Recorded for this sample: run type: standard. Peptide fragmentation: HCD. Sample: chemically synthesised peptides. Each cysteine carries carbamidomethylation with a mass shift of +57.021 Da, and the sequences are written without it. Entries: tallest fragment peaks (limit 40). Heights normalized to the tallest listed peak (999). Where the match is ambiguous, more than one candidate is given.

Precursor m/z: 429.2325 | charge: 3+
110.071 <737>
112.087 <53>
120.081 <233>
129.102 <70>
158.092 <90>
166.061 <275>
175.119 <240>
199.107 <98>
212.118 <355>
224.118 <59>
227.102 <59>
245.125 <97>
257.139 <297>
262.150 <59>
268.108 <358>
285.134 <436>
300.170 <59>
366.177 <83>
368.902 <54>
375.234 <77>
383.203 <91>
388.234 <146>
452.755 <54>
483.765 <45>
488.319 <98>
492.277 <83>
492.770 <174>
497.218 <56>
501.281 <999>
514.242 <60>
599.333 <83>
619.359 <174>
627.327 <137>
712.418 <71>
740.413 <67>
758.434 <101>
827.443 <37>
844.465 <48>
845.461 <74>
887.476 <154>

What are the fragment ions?
175.119 → y1
262.150 → y2
375.234 → y3
488.319 → y4
619.359 → y5
388.234 → y6++
452.755 → y7++
501.281 → y8++
285.134 → b2
158.092 → y1-NH3
245.125 → y2-NH3
758.434 → y6-NH3
887.476 → y7-NH3
492.277 → y8-H2O++
492.770 → y8-NH3++
257.139 → a2
199.107 → internal-PE-CO
227.102 → internal-PE
383.203 → internal-PER
514.242 → internal-PERM
627.327 → internal-PERMI
740.413 → internal-PERMII
110.071 → immonium H
112.087 → immonium R-NH3
120.081 → immonium F

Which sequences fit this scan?
1. FHPERMIISR (prob. 0.99)

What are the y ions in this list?
y1, y2, y3, y4, y5, y6, y7 and y8.